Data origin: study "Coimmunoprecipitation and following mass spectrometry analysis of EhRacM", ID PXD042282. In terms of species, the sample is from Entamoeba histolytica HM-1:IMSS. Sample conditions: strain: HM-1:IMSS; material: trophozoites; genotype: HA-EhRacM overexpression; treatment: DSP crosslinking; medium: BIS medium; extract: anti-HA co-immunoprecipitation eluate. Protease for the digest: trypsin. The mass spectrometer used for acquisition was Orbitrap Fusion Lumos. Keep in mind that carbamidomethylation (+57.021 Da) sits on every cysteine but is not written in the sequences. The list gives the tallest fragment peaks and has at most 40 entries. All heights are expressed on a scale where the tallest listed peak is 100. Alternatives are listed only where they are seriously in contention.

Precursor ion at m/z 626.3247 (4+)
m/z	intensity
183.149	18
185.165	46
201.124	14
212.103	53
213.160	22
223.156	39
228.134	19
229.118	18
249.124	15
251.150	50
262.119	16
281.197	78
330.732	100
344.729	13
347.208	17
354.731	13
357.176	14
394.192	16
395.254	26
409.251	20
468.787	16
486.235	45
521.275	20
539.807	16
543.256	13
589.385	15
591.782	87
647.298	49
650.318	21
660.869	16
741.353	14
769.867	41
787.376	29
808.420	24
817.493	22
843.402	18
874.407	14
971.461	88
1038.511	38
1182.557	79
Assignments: 521.275 is y4, 650.318 is y5, 787.376 is y6, 394.192 is y6++, 874.407 is y7, 971.461 is y8, 486.235 is y8++, 543.256 is y9++, 1182.557 is y10, 591.782 is y10++, 741.353 is y13++, 769.867 is y14++, 843.402 is y15++, 251.150 is b2, 589.385 is b5, 344.729 is b6++, 817.493 is b7, 409.251 is b7++, 539.807 is b10++, 660.869 is b12++, 647.298 is y11-H2O++, 223.156 is a2, 185.165 is internal IV-CO, 201.124 is internal VE-CO, 212.103 is internal PN, 213.160 is internal IV, 228.134 is internal GGI, 229.118 is internal VE, 262.119 is internal FGG, 357.176 is internal GGIE
Top hit: HIKPIVEFGGIEPNPSHETCIK
How sure: high
PTMs: only the fixed ones
Intensity explained: 73%
Backbone bonds with an ion: 14 of 21
Organism: Entamoeba histolytica
Order not shown by the fragments: H1-I2, K3-I5, I11-E12, T19-K22